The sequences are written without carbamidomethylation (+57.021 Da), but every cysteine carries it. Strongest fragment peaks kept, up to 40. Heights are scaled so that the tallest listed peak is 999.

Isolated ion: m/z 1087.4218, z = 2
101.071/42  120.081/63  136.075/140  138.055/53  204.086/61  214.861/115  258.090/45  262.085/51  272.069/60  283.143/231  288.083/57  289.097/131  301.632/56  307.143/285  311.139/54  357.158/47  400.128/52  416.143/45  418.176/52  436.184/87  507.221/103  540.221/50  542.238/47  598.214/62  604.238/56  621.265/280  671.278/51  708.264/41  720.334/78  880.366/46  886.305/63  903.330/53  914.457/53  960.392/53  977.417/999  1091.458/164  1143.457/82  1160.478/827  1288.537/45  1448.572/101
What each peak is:
101.071: immonium Q
120.081: immonium F
136.075: immonium Y
258.090: int PC
283.143: a2
288.083: int DGD
289.097: int QC
307.143: y2
311.139: b2
357.158: int PCV
416.143: int DGDQ
418.176: y3-H2O
436.184: y3
507.221: y4
542.238: int PCVNA
598.214: b5
604.238: y5-NH3
621.265: y5
671.278: int PCVNAE
708.264: b6-H2O
720.334: y6
880.366: y7
886.305: b7
960.392: y8-NH3
977.417: y8
1091.458: y9
1143.457: y10-NH3
1160.478: y10
1288.537: y11
1448.572: y12
Suggested sequence: YFDGDQCQS(-18.01)NPCVNAECK
Confidence in the match: good, 90%
Chemical formula: C88H128N26O33S3
Calculated mass: 2172.8299 Da
Error: -0.4 ppm
Explained intensity: 88%
Observed mass: 2172.829 Da
Order not shown by the fragments: Y1-F2, D3-D5, C17-K18

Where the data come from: Species: Xenopus laevis. Sample details: material: calvaria bone (frontoparietal); time: stage NF60 (metamorphic tadpole). Protease for the digest: trypsin. Mass spectrometer: Q Exactive HF-X. Peaks come from MaxQuant's processed lists, in which most multiply charged fragments are given as 1+.